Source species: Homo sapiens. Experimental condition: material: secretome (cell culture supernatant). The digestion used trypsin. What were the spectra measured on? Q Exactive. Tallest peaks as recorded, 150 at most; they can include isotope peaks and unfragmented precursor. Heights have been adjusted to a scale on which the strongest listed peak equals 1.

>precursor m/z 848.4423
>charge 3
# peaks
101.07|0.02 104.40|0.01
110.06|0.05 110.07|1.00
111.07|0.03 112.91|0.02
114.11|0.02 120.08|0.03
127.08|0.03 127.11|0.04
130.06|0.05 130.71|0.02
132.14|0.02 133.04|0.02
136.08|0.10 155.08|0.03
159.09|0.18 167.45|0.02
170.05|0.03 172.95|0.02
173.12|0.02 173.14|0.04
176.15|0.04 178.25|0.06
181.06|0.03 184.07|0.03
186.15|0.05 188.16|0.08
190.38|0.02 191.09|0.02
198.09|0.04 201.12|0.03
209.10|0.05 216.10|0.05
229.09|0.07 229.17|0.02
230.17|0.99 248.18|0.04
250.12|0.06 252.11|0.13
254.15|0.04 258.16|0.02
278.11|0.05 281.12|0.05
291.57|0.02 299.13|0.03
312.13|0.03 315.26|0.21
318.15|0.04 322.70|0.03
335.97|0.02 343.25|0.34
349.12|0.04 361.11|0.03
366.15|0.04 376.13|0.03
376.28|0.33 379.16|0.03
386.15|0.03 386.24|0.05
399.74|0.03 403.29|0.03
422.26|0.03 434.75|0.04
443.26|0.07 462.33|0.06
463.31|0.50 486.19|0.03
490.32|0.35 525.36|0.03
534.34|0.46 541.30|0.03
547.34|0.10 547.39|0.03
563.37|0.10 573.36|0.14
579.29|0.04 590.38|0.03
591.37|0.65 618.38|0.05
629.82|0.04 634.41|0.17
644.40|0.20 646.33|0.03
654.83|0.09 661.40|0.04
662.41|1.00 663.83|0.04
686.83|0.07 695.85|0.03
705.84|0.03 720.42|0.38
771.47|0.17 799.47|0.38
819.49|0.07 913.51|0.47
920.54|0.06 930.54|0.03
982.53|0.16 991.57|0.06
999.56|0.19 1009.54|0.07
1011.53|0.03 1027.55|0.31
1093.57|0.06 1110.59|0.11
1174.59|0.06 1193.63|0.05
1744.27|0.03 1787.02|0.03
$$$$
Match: (tmt)-LFTAHNNM(ox)TNYATVWASK(tmt) [near certain]
Chemical formula: C109[13C]8H177N27[15N]2O32S | Mass error: +0.3 ppm | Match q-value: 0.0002 | Protein match: ATP-dependent RNA helicase A (DHX9, Q08211) | Neutral mass: 2542.305 Da | Order not shown by the fragments: T9-Y11
Identified fragments: 376.28 y1, 463.31 y2, 534.34 y3, 720.42 y4, 819.49 y5, 920.54 y6, 991.57 y7, 343.25 b1, 490.32 b2, 591.37 b3, 662.41 b4, 799.47 b5, 913.51 b6, 1027.55 b7, 1174.59 b8, 573.36 b3-H2O, 644.40 b4-H2O, 1009.54 b7-H2O, 1110.59 b8-CH4SO, 579.29 b8-NH3++, 686.83 b10-NH3++, 315.26 a1, 462.33 a2, 563.37 a3, 634.41 a4, 771.47 a5, 999.56 a7, 198.09 int. TN-H2O, 201.12 int. TV, 209.10 int. AH, 216.10 int. TN, 229.09 int. NN, 250.12 int. NY-CO, 252.11 int. HN, 278.11 int. NY, 366.15 int. HNN, 376.13 int. NNM(ox), 379.16 int. TNY, 110.07 imm(H), 136.08 imm(Y), 159.09 imm(W), 230.17 tag ion